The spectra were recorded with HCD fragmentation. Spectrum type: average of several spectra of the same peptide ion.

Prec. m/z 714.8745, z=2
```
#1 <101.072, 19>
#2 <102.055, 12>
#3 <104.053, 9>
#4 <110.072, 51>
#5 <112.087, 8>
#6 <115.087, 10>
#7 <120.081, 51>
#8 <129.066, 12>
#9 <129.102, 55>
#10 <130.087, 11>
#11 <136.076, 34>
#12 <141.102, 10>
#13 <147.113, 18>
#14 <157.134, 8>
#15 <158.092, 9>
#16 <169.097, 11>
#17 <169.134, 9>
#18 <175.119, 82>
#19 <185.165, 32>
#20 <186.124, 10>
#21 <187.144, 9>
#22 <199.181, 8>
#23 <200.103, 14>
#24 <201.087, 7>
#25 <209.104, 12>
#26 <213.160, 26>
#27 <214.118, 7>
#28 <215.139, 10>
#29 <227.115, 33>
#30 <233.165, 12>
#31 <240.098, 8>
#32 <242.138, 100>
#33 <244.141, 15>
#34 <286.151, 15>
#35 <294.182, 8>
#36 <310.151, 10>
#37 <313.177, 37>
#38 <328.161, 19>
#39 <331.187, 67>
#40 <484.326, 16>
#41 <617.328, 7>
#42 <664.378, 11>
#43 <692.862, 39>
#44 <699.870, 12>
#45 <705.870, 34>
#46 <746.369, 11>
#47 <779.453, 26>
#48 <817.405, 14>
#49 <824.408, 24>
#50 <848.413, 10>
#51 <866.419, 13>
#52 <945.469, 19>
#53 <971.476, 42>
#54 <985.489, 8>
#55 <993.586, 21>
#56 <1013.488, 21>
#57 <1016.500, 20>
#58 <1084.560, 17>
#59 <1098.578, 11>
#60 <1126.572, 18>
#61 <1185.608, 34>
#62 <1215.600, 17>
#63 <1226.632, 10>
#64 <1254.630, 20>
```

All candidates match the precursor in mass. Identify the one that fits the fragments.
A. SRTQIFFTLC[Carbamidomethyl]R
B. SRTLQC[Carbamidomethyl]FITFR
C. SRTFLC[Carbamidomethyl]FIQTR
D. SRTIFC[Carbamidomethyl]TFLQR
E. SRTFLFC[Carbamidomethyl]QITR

The answer is SRTIFC[Carbamidomethyl]TFLQR, option D.

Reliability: high
Fragment annotation: y1 = 175.119, Imm-F = 120.081, y7 = 971.476, y9 = 1185.608, p-H2O²⁺ = 705.870, b2-NH3 = 227.115, y6 = 824.408, b8 = 1013.488, b10 = 1254.630, Imm-Q = 101.072, b3-NH3 = 328.161, b9 = 1126.572, y8 = 1084.560, b2 = 244.141, y2-NH3 = 286.151, b7 = 866.419, a9 = 1098.578, y5 = 664.378, b7-H2O = 848.413, a10 = 1226.632, y1-NH3 = 158.092, a8 = 985.489, Imm-R-NH3 = 112.087